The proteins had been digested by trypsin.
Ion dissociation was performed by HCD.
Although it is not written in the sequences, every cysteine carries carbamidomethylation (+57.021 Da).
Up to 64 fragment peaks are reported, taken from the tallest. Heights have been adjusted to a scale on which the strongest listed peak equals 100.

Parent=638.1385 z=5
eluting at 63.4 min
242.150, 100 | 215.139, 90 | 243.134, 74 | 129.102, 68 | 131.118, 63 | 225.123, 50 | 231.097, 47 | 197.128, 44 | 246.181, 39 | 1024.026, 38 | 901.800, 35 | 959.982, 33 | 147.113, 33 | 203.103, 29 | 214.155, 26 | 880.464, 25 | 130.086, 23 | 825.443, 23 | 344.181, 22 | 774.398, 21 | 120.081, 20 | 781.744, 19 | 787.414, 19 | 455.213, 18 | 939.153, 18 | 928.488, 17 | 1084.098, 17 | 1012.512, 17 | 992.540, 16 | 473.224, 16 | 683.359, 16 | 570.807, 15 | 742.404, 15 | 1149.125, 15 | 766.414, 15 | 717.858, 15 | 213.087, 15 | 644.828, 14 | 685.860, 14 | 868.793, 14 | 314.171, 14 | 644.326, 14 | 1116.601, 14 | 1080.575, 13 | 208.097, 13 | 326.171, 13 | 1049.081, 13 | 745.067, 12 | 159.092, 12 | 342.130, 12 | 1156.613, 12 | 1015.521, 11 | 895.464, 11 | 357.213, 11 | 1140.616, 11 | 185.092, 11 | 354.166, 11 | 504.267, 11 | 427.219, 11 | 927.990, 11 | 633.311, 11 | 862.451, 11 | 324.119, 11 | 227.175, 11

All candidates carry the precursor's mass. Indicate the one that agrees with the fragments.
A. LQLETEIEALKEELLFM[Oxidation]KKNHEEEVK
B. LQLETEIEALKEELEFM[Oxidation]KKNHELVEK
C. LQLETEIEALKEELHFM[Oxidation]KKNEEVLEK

A, peptide LQLETEIEALKEELLFM[Oxidation]KKNHEEEVK. Count the b and y ions that match: 17 for A, 10 for B and 10 for C.

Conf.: almost certain, 99%
Peak identities: b2 242.150 | y1-H2O 129.102 | b2-NH3 225.123 | y2 246.181 | b17 2+ 1024.026 | y22 3+ 901.800 | y15 2+ 959.982 | y1 147.113 | a2 214.155 | y1-NH3 130.086 | internal LET 344.181 | y12 2+ 774.398 | immonium F 120.081 | y19 3+ 787.414 | y15-CH4SO 2+ isotope 928.488 | y8 1012.512 | internal LETE 473.224 | y9 2+ 570.807 | y12-CH4SO 2+ 742.404 | y11 2+ 717.858 | y10 2+ isotope 644.828 | y11-CH4SO 2+ 685.860 | internal IEA 314.171 | y10 2+ 644.326 | y17 2+ 1080.575 | internal LET-H2O 326.171 | b17-NH3 2+ 1015.521 | y14 2+ 895.464 | y3-H2O 357.213 | b10 1140.616 | y4 504.267 | y15-CH4SO 2+ 927.990 | y5 633.311